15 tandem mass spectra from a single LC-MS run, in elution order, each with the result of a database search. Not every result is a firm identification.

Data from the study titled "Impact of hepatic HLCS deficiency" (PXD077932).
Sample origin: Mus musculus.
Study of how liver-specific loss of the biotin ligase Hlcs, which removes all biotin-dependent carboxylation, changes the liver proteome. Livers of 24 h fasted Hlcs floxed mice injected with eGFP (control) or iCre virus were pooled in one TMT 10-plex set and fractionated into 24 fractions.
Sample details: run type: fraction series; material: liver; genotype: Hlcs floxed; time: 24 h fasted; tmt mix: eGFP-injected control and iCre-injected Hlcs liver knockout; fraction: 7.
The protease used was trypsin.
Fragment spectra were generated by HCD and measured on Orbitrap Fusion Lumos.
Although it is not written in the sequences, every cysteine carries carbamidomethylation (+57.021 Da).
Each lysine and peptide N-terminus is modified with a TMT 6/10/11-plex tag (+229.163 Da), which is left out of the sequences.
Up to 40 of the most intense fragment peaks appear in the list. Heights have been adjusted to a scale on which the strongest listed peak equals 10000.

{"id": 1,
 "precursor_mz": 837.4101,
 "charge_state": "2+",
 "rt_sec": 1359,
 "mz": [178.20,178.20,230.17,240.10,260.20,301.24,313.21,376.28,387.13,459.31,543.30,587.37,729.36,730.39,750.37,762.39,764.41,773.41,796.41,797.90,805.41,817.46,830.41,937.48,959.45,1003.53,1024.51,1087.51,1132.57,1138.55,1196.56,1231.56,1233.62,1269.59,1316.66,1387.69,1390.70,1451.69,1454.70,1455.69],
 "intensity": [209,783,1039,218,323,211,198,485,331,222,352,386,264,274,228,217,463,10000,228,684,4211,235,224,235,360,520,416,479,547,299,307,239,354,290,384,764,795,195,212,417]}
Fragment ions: {"376.28": "y1", "1196.56": "y9", "459.31": "y2-CH4SO", "587.37": "y4-CH4SO", "762.39": "y5-H2O", "817.46": "y6-CH4SO", "1003.53": "y8-CH4SO", "1132.57": "y9-CH4SO", "1233.62": "y10-CH4SO", "543.30": "b3-CH4SO", "729.36": "b5-CH4SO", "830.41": "b6-CH4SO", "959.45": "b7-CH4SO", "1087.51": "b9-CH4SO", "805.41": "prec-CH4SO^2", "230.17": "whole tag"}
Peptide matches:
  M[Oxidation]TEGETEGAM[Oxidation]K [60%]

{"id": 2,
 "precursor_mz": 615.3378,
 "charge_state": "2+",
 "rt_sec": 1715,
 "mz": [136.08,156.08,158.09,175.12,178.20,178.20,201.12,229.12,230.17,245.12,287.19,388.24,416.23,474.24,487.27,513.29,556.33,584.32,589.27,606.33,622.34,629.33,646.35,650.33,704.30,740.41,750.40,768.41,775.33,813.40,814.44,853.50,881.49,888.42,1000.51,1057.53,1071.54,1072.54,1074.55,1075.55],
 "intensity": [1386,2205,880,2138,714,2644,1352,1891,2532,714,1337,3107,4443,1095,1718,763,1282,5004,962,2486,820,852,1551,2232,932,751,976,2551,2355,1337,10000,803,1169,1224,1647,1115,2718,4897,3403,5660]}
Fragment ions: {"175.12": "y1", "646.35": "y6", "814.44": "y8", "287.19": "b1", "416.23": "b2", "513.29": "b3", "584.32": "b4", "768.41": "b6", "881.49": "b7", "158.09": "y1-NH3", "245.12": "y2-NH3", "629.33": "y6-NH3", "750.40": "b6-H2O", "388.24": "a2", "556.33": "a4", "740.41": "a6", "853.50": "a7", "606.33": "prec-H2O^2", "201.12": "SL internal", "230.17": "whole tag"}
Peptide matches:
  GEPAPSLSSR [99%]
Mods: only the fixed ones
Bonds covered: 7 of 9
Order not fixed by the main ion series: P5-S6

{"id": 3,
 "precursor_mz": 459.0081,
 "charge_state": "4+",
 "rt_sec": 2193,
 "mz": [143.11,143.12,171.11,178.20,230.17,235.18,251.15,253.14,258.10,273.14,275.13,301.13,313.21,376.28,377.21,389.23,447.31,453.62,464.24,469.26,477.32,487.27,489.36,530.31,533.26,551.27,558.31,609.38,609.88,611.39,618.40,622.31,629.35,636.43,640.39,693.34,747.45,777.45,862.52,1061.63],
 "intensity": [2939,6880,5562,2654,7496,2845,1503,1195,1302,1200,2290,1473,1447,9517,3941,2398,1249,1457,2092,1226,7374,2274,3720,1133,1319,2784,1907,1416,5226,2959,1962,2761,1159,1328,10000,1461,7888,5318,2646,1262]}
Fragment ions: {"376.28": "y1", "477.32": "y2", "640.39": "y3", "777.45": "y4", "389.23": "y4^2", "377.21": "b1", "464.24": "b2", "551.27": "b3", "622.31": "b4", "693.34": "b5", "487.27": "b3-CH4SO", "533.26": "b3-H2O", "558.31": "b4-CH4SO", "629.35": "b5-CH4SO", "230.17": "whole tag"}
Peptide matches:
  M[Oxidation]SSAALIHHYTK [99%]
Mods: oxidation on M1
Bonds covered: 9 of 11
Order not fixed by the main ion series: L6-H8

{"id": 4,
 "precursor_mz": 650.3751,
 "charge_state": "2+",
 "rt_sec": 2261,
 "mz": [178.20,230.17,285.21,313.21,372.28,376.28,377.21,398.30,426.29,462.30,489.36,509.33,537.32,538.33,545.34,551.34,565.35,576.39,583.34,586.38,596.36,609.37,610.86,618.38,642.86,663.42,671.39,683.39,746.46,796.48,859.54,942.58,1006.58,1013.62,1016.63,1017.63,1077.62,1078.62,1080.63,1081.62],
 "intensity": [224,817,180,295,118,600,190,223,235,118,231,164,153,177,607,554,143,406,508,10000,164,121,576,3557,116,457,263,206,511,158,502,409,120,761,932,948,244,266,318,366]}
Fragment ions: {"376.28": "y1", "489.36": "y2", "576.39": "y3", "663.42": "y4", "377.21": "b1", "746.46": "y5-CH4SO", "859.54": "y6-CH4SO", "426.29": "b2-CH4SO", "462.30": "a2", "618.38": "prec-CH4SO^2", "230.17": "whole tag"}
Peptide matches:
  M[Oxidation]LM[Oxidation]SSIK [90%]
Mods: oxidation on M1 and oxidation on M3
Bonds covered: 5 of 6
Order not fixed by the main ion series: L2-M3

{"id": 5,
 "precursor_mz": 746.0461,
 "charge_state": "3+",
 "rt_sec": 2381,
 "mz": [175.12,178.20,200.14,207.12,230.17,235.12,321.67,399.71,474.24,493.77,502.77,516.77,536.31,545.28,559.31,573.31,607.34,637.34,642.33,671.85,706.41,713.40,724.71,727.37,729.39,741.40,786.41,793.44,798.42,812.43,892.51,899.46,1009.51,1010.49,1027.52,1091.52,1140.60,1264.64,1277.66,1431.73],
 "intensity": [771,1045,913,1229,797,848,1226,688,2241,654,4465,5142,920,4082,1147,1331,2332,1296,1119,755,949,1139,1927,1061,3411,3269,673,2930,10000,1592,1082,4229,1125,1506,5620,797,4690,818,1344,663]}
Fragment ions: {"175.12": "y1", "729.39": "y6", "1091.52": "y9", "474.24": "b2", "545.28": "b3", "642.33": "b4", "741.40": "b5", "798.42": "b6", "516.77": "b8^2", "573.31": "b9^2", "637.34": "b10^2", "812.43": "y7-CH4SO", "899.46": "y8-CH4SO", "1027.52": "y9-CH4SO", "1140.60": "y10-CH4SO", "1277.66": "y11-CH4SO", "1431.73": "y13-CH4SO", "671.85": "b11-H2O^2", "713.40": "a5", "724.71": "prec-CH4SO^3", "207.12": "PH-CO internal", "235.12": "PH internal", "230.17": "whole tag"}
Peptide matches:
  EDAPVGPHLQSM[Oxidation]PSEQIR [99%]
Mods: oxidation on M12
Bonds covered: 10 of 17
Order not fixed by the main ion series: E1-D2, P7-H8, S11-M12, P13-I17

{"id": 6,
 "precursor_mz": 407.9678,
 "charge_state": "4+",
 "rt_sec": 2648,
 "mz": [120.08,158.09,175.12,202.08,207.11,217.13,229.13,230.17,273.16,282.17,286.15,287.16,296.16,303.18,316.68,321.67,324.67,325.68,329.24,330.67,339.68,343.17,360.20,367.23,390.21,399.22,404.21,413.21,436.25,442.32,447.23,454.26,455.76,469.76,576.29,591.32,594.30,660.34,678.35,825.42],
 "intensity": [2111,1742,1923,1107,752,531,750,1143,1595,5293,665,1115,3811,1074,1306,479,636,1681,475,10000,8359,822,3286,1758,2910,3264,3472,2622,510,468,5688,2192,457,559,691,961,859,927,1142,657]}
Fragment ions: {"175.12": "y1", "303.18": "y3", "360.20": "y4", "447.23": "y5", "594.30": "y6", "367.23": "b1", "454.26": "b2", "591.32": "b3", "296.16": "b3^2", "678.35": "b4", "339.68": "b4^2", "825.42": "b5", "413.21": "b5^2", "469.76": "b6^2", "158.09": "y1-NH3", "229.13": "y2-NH3", "286.15": "y3-NH3", "343.17": "y4-NH3", "576.29": "y6-H2O", "436.25": "b2-H2O", "287.16": "b3-H2O^2", "660.34": "b4-H2O", "330.67": "b4-H2O^2", "404.21": "b5-H2O^2", "202.08": "SGG internal", "120.08": "immonium F", "230.17": "whole tag"}
Peptide matches:
  HSHSFLPFSGGAR [99%]
Mods: only the fixed ones
Bonds covered: 11 of 12
Order not fixed by the main ion series: G11-A12

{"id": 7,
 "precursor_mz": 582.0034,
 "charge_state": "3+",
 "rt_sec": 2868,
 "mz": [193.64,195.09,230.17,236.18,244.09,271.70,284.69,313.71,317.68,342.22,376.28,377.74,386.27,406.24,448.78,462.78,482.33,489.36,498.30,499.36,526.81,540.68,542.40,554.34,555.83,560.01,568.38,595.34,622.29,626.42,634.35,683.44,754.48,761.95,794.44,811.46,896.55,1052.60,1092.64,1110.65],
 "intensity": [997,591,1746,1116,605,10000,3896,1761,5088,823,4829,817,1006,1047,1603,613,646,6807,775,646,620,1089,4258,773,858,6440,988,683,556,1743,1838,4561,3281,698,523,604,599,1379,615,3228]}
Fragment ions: {"376.28": "y1", "489.36": "y2", "626.42": "y3", "313.71": "y3^2", "754.48": "y4", "377.74": "y4^2", "498.30": "y7^2", "230.17": "whole tag"}
Peptide matches:
  FVCLGSPQHLK [98%]
Mods: only the fixed ones
Bonds covered: 5 of 10
Order not fixed by the main ion series: F1-L4, G5-P7

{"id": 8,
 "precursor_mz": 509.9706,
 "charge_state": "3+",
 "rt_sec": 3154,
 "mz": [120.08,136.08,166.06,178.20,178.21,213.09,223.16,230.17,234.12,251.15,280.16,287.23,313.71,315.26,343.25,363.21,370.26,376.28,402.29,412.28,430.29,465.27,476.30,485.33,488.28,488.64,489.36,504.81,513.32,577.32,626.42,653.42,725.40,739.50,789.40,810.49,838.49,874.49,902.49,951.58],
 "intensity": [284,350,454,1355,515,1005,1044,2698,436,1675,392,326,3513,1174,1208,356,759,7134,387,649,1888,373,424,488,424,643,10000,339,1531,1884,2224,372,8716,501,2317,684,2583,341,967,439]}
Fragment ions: {"376.28": "y1", "489.36": "y2", "626.42": "y3", "313.71": "y3^2", "739.50": "y4", "370.26": "y4^2", "951.58": "y6", "476.30": "y6^2", "343.25": "b1", "430.29": "b2", "577.32": "b3", "789.40": "b5", "902.49": "b6", "412.28": "b2-H2O", "513.32": "b3-CH4SO", "725.40": "b5-CH4SO", "838.49": "b6-CH4SO", "315.26": "a1", "402.29": "a2", "874.49": "a6", "488.64": "prec-CH4SO^3", "213.09": "PD internal", "223.16": "LH-CO internal", "251.15": "LH internal", "230.17": "whole tag"}
Peptide matches:
  ISM[Oxidation]PDLHLK [99%]
Mods: oxidation on M3
Bonds covered: 7 of 8
Order not fixed by the main ion series: P4-D5

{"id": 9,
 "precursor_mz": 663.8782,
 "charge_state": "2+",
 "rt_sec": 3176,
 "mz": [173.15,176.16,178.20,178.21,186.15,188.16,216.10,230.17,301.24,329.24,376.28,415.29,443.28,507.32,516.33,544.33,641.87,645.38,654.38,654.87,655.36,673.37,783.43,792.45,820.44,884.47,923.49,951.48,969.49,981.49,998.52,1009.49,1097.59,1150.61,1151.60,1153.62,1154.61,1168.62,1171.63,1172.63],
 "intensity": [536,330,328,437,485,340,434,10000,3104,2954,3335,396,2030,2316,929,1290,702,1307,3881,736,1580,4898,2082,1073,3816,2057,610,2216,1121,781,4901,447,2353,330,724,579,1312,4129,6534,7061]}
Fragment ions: {"376.28": "y1", "507.32": "y2", "654.38": "y3", "783.43": "y4", "884.47": "y5", "998.52": "y6", "329.24": "b1", "443.28": "b2", "544.33": "b3", "673.37": "b4", "820.44": "b5", "951.48": "b6", "981.49": "y6-NH3", "301.24": "a1", "415.29": "a2", "516.33": "a3", "645.38": "a4", "792.45": "a5", "923.49": "a6", "654.87": "prec-H2O^2", "655.36": "prec-NH3^2", "216.10": "NT internal", "230.17": "whole tag"}
Peptide matches:
  VNTEFMK [99%]
Mods: only the fixed ones
Bonds covered: 6 of 6
Order not fixed by the main ion series: none

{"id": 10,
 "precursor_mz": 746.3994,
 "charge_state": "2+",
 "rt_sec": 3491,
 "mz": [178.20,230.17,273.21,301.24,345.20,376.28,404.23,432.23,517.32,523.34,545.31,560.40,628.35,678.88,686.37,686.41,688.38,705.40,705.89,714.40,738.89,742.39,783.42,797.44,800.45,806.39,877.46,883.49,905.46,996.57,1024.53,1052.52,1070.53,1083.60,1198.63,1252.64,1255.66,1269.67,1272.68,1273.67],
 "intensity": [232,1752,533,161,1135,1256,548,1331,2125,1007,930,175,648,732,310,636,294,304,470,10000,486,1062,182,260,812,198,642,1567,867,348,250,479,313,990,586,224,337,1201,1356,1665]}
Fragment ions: {"376.28": "y1", "523.34": "y2", "686.41": "y3", "800.45": "y4", "345.20": "b1", "432.23": "b2", "545.31": "b3", "806.39": "b5", "783.42": "y4-NH3", "883.49": "y5-CH4SO", "996.57": "y6-CH4SO", "1083.60": "y7-CH4SO", "628.35": "b4-CH4SO", "742.39": "b5-CH4SO", "905.46": "b6-CH4SO", "1052.52": "b7-CH4SO", "404.23": "a2", "517.32": "a3", "714.40": "prec-CH4SO^2", "230.17": "whole tag"}
Peptide matches:
  DSIM[Oxidation]NYFK [99%]
Mods: oxidation on M4
Bonds covered: 7 of 7
Order not fixed by the main ion series: none

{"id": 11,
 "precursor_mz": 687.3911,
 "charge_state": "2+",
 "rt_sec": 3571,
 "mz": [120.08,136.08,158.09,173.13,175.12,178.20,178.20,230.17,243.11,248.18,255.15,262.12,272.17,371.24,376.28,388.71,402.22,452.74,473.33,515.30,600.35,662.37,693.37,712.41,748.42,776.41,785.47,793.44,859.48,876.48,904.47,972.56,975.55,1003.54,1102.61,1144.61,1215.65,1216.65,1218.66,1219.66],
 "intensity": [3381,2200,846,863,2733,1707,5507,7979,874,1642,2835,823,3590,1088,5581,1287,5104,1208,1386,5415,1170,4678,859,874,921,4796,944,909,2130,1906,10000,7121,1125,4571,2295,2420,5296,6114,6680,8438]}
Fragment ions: {"175.12": "y1", "272.17": "y2", "371.24": "y3", "712.41": "y6", "859.48": "y7", "972.56": "y8", "402.22": "b2", "515.30": "b3", "662.37": "b4", "776.41": "b5", "904.47": "b6", "1003.54": "b7", "1102.61": "b8", "158.09": "y1-NH3", "255.15": "y2-NH3", "748.42": "a5", "876.48": "a6", "975.55": "a7", "243.11": "NQ internal", "262.12": "FN internal", "120.08": "immonium F", "230.17": "whole tag"}
Peptide matches:
  GDIFNQVVPR [99%]
Mods: only the fixed ones
Bonds covered: 8 of 9
Order not fixed by the main ion series: G1-D2

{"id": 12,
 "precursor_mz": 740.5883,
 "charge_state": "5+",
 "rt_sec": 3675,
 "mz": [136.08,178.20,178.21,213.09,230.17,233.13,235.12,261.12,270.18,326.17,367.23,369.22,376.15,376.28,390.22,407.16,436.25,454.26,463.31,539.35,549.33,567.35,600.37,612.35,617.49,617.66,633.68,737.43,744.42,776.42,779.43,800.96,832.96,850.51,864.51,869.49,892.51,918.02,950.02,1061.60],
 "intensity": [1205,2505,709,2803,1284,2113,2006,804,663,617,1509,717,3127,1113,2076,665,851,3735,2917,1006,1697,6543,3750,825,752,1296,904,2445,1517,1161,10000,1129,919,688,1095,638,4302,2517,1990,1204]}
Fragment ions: {"376.28": "y1", "463.31": "y2", "600.37": "y3", "737.43": "y4", "369.22": "y4^2", "850.51": "y5", "776.42": "y11^2", "832.96": "y12^2", "950.02": "y14^2", "633.68": "y14^3", "367.23": "b1", "454.26": "b2", "567.35": "b3", "779.43": "b5", "390.22": "b5^2", "892.51": "b6", "1061.60": "y7-CH4SO", "744.42": "y11-CH4SO^2", "800.96": "y12-CH4SO^2", "918.02": "y14-CH4SO^2", "436.25": "b2-H2O", "549.33": "b3-H2O", "539.35": "a3", "864.51": "a6", "213.09": "PD internal", "233.13": "PY-CO internal", "235.12": "PH internal", "261.12": "PY internal", "326.17": "LPD internal", "376.15": "PYD internal", "407.16": "DYGA internal", "136.08": "immonium Y", "230.17": "whole tag"}
Peptide matches:
  HSLPDLPYDYGALEPHINAQIM[Oxidation]QLHHSK [90%]
Mods: oxidation on M22
Bonds covered: 13 of 27
Order not fixed by the main ion series: P4-D5, P7-E14, P15-H16, N18-Q23

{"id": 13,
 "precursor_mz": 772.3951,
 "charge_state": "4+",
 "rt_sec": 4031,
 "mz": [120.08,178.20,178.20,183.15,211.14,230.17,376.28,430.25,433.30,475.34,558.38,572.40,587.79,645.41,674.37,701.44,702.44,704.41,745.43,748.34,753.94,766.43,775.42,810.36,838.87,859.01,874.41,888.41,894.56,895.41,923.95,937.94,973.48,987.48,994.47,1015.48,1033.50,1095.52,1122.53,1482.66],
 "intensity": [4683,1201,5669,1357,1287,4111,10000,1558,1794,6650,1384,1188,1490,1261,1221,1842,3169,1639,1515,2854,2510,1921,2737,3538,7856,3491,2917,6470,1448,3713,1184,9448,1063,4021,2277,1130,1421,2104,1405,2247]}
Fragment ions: {"376.28": "y1", "475.34": "y2", "766.43": "y5", "748.34": "b4", "895.41": "b5", "994.47": "b6", "1122.53": "b7", "1482.66": "b11", "810.36": "b12^2", "838.87": "b13^2", "888.41": "b14^2", "937.94": "b15^2", "987.48": "b16^2", "558.38": "y3-CH4SO", "645.41": "y4-CH4SO", "702.44": "y5-CH4SO", "1095.52": "b18-H2O^2", "120.08": "immonium F", "230.17": "whole tag"}
Peptide matches:
  EMEEFVQSSGEHGVVVFSLGSM[Oxidation]VK [99%]
Mods: oxidation on M22
Bonds covered: 13 of 23
Order not fixed by the main ion series: E1-E4, S8-E11, F17-L19, G20-M22

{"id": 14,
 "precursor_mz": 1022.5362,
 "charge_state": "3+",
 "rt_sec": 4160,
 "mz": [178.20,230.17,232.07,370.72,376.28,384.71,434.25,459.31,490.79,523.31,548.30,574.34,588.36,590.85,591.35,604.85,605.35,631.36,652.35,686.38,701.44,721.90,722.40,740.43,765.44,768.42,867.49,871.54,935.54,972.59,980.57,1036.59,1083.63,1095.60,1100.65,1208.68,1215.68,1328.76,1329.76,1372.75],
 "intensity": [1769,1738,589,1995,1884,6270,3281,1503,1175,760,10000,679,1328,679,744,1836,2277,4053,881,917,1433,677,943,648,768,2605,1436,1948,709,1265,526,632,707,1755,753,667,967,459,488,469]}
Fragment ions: {"376.28": "y1", "523.31": "y2", "652.35": "y3", "765.44": "y4", "935.54": "y6", "1036.59": "y7", "574.34": "b4", "631.36": "b5", "768.42": "b6", "384.71": "b6^2", "867.49": "b7", "434.25": "b7^2", "980.57": "b8", "490.79": "b8^2", "1095.60": "b9", "548.30": "b9^2", "1208.68": "b10", "604.85": "b10^2", "686.38": "b11^2", "721.90": "b12^2", "459.31": "y2-CH4SO", "588.36": "y3-CH4SO", "701.44": "y4-CH4SO", "871.54": "y6-CH4SO", "972.59": "y7-CH4SO", "1100.65": "y8-CH4SO", "1215.68": "y9-CH4SO", "1328.76": "y10-CH4SO", "740.43": "a6", "232.07": "AC internal", "230.17": "whole tag", "605.35": "b10^2 isotope", "722.40": "b12^2 isotope", "1329.76": "y10-CH4SO isotope"}
Peptide matches:
  AATTGHVIDIYACALDQTGLLEM[Oxidation]K [99%]
Mods: oxidation on M23
Bonds covered: 15 of 23
Order not fixed by the main ion series: A1-T4, C13-Q17, G19-L20

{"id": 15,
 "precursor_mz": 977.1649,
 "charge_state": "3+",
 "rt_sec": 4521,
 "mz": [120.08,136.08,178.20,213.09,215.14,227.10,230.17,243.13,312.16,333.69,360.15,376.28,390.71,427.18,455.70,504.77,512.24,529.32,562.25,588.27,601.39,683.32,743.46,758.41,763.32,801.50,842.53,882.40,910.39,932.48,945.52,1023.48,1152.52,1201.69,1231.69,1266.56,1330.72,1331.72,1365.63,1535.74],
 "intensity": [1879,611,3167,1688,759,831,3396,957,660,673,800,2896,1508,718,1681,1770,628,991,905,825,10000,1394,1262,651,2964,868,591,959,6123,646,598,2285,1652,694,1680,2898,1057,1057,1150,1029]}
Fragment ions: {"376.28": "y1", "601.39": "y3", "801.50": "y5", "1231.69": "y9", "562.25": "b3", "763.32": "b5", "910.39": "b6", "1023.48": "b7", "1152.52": "b8", "1266.56": "b9", "1365.63": "b10", "1535.74": "b12", "882.40": "a6", "213.09": "PD internal", "215.14": "IE-CO internal", "243.13": "IE internal", "360.15": "PDF internal", "120.08": "immonium F", "136.08": "immonium Y", "230.17": "whole tag"}
Peptide matches:
  GCDSNFIENVLGYPDFASIPQK [99%]
Mods: only the fixed ones
Bonds covered: 12 of 21
Order not fixed by the main ion series: G1-D3, S4-N5, L11-G12, P14-A17, S18-I19, P20-Q21